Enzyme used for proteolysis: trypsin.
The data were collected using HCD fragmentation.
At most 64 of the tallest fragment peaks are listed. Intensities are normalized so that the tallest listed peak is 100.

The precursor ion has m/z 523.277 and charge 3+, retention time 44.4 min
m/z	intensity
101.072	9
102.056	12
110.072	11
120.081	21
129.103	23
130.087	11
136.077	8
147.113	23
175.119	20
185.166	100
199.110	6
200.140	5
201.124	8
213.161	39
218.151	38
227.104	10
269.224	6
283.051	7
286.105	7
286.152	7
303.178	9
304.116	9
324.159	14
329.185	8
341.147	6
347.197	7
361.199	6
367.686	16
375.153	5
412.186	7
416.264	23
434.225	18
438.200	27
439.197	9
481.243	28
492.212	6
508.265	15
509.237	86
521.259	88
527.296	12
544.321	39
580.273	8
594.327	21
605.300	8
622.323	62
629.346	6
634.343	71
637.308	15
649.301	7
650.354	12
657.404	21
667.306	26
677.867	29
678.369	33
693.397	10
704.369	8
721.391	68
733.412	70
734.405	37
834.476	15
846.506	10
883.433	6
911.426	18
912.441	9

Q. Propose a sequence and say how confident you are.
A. VEVHDSPFLQLQR 90%

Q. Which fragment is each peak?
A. y4 = 544.321; b6 = 667.306; y3 = 416.264; y5 = 657.404; F immonium = 120.081; y1 = 175.119; b8 = 911.426; E immonium = 102.056; y4-NH3 = 527.296; H immonium = 110.072; Q immonium = 101.072; y2 = 303.178; a2 = 201.124; b5 = 580.273; b6-H2O = 649.301; y2-NH3 = 286.152; a8 = 883.433

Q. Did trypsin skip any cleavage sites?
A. Zero missed sites.

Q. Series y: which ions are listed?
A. y1, y2, y3, y4 and y5.

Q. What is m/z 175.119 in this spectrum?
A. At m/z 175.119 the ion is y1, which denotes the last residue (R), charge 1+.